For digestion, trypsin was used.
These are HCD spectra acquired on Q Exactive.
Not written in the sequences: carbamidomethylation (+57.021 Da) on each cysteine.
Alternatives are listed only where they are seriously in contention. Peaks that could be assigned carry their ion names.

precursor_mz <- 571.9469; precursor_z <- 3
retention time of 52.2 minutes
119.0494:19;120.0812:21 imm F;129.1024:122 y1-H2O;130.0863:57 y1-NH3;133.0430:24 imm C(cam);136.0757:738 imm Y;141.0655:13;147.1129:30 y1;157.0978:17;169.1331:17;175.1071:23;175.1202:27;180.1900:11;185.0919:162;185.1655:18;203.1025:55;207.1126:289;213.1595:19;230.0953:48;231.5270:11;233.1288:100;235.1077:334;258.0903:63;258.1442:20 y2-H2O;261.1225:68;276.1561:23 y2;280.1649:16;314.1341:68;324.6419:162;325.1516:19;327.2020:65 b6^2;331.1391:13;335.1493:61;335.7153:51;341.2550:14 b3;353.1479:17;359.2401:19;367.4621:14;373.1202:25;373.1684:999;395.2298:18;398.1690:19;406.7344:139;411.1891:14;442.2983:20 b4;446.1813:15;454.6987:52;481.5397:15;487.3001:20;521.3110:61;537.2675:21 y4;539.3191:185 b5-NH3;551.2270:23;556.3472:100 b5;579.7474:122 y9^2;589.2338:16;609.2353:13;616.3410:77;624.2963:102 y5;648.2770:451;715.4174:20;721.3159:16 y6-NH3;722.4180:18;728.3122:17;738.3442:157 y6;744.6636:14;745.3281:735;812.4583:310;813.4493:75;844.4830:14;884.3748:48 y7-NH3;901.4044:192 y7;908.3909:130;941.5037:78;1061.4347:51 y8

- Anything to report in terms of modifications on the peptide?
  Modifications to report: none.

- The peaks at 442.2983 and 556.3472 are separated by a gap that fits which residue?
  With a residue mass of 114.0429, asparagine (N) matches the gap of 114.0489.

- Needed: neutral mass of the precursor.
  By the relation M = (m/z − 1.00728) × 3, M is 1712.819 Da.

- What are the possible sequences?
  KVITNPCYNSNFEK (confidence 0.99)
Likely co-fragmented peptide: AYYPPSECR (2+), giving y1 175.12, b2 235.11, y2 335.15, b3 398.17, y4 551.23, y5 648.28, y6 745.33, y7 908.39